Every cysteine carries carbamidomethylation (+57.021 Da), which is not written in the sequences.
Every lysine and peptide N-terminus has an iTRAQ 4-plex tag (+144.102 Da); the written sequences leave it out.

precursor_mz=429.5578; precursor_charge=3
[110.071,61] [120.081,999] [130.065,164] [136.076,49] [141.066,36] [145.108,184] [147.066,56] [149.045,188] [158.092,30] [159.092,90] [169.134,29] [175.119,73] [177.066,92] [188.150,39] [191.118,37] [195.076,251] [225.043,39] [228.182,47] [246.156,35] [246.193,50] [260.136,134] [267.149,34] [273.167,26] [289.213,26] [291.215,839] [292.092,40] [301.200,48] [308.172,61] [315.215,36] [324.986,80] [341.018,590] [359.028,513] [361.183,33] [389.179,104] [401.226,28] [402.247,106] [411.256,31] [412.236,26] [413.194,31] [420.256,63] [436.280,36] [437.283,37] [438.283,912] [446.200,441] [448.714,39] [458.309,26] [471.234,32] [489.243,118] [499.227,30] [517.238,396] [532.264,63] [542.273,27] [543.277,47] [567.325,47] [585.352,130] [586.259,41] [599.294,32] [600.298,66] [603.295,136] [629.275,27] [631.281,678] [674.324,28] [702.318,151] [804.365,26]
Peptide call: DEGANAFFK
Assignment confidence: 0.99
Could also be: nothing close
Explained intensity: 58% | Protein's organism: Mus musculus | Residues the ladder does not order: none
Assigned peaks: 120.081 imm. F, 438.283 y2, 291.215 y1, 631.281 b5, 446.200 b3, 517.238 b4, 145.108 intact tag, 702.318 b6, 260.136 b1, 585.352 y3, 489.243 a4, 389.179 b2, 361.183 a2, 499.227 b4-H2O, 674.324 a6

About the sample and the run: Sample organism: Mus musculus. Sample conditions: material: sperm; itraq mix: Cmtm4 knockout and wild type. The protease used was trypsin. These spectra were measured on Q Exactive.